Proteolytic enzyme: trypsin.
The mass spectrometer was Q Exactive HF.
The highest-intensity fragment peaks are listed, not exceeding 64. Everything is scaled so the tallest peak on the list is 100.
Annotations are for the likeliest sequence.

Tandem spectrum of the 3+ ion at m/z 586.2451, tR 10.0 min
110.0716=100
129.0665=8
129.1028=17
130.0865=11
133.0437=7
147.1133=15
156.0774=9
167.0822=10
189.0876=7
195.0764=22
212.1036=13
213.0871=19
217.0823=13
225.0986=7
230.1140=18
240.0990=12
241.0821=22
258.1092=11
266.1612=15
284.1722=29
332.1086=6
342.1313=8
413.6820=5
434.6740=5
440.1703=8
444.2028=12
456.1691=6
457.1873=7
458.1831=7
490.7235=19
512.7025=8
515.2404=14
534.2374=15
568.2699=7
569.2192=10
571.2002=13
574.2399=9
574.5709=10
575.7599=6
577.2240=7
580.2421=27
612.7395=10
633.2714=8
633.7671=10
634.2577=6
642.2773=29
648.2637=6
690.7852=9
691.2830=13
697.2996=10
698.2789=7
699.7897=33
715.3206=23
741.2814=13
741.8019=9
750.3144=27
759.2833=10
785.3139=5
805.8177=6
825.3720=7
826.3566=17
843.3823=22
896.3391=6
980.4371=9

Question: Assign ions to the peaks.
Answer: y1 +K at 147.11, y2 +H at 284.17, y3 +C(cam) at 444.20, y4 +A at 515.24, y6 +EA at 715.32, y7 +Q at 843.38, y8 +H at 980.44, y8++ at 490.72, y9++ +S at 534.24, y11++ +DT at 642.28, y12++ +D at 699.79, y13++ +T at 750.31, b2 +QE at 258.11, b14++ at 805.82, y1-H2O at 129.10, y1-NH3 at 130.09, y2-H2O at 266.16, y7-H2O at 825.37, y7-NH3 at 826.36, y7-NH3++ at 413.68, y10-H2O++ at 575.76, y11-H2O++ at 633.27, y11-NH3++ at 633.77, y12-H2O++ at 690.79, y12-NH3++ at 691.28, y13-NH3++ at 741.80, b2-H2O at 240.10, b2-NH3 at 241.08, b3-NH3 at 342.13, b4-H2O at 456.17, b5-H2O at 571.20, b7-H2O at 759.28, b8-H2O at 896.34, b9-H2O++ at 512.70, b10-H2O++ at 577.22, b11-H2O++ at 612.74, b12-H2O++ at 648.26, a2 at 230.11, prec-H2O+++ at 580.24, TS internal at 189.09, TD internal at 217.08, SH internal at 225.10, TDD internal at 332.11, AAC(cam)H internal at 440.17, imm(H) at 110.07, imm(C(cam)) at 133.04

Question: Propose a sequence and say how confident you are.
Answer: QETDDTSHQEAAC(cam)HK
P(correct): 99%

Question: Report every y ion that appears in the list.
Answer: y1, y2, y3, y4, y6, y7, y8, y9, y11, y12 and y13.